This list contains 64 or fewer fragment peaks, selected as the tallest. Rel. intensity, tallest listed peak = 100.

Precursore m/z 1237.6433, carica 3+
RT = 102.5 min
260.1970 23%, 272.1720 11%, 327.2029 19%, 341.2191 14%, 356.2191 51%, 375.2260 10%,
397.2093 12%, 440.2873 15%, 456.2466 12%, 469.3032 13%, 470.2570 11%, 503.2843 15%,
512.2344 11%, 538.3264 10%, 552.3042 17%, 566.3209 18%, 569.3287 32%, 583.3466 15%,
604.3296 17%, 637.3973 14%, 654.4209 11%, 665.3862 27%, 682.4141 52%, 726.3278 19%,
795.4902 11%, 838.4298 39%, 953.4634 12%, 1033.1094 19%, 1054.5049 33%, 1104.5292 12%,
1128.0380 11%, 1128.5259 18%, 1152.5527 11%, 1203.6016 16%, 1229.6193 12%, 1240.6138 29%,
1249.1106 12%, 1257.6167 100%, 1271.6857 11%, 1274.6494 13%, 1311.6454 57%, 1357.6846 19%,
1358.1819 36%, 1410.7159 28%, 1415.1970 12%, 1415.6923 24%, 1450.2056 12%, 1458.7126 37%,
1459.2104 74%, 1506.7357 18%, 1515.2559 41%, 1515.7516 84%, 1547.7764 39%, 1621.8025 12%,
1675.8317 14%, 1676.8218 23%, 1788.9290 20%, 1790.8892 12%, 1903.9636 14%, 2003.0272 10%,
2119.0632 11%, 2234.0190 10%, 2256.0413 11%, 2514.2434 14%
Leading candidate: LEILNVLSDSLPLADDVDLQHVASVTDSFTGADLK - high, 99%
Modified residues: none | Formula: C163H264N40O58 | Intensity explained: 82% | Bond coverage: 24 of 34 | Protein: Peroxisomal ATPase PEX1 (PEX1, O43933) | Protein positions: 1014-1048 | Organism: Homo sapiens | Neutral mass: 3709.908 Da | Order not fixed by the main ion series: L1-I3, S10-L11, P12-L13, A14-D16, S24-V25, S28-F29, G31-A32, L34-K35
Ions assigned: 260.1970 is y2, 327.2029 is int LNV, 341.2191 is int ILN, 356.2191 is b3, 375.2260 is y3, 397.2093 is int PLAD, 440.2873 is int ILNV, 456.2466 is int VDLQ, 469.3032 is b4, 503.2843 is y5, 512.2344 is int PLADD, 566.3209 is b5-NH3, 583.3466 is b5, 604.3296 is y6, 654.4209 is a6, 665.3862 is b6-NH3, 682.4141 is b6, 795.4902 is b7, 838.4298 is y8, 953.4634 is y9, 1054.5049 is y10, 1152.5527 is y22++, 1240.6138 is y12, 1249.1106 is y24-NH3++, 1257.6167 is y24++, 1311.6454 is y13, 1357.6846 is y26++, 1358.1819 is y26++ isotope, 1410.7159 is y14, 1415.1970 is y27++, 1415.6923 is y27++ isotope, 1450.2056 is y28-NH3++, 1458.7126 is y28++, 1459.2104 is y28++ isotope, 1506.7357 is y29-NH3++, 1515.2559 is y29++, 1515.7516 is y29++ isotope, 1547.7764 is y15, 1621.8025 is y31++, 1675.8317 is y16, 1676.8218 is y16 isotope, 1788.9290 is y17, 1790.8892 is y34-NH3++, 1903.9636 is y18, 2003.0272 is y19, 2514.2434 is y24

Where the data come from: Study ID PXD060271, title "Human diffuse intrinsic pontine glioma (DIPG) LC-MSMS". The sample was obtained from Homo sapiens. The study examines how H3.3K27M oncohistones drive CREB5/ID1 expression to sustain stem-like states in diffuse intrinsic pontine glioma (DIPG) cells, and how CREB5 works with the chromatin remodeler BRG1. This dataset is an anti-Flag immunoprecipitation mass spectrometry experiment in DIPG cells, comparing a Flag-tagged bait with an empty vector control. Proteolysis: trypsin. MS instrument: Q Exactive HF | fragmentation: HCD.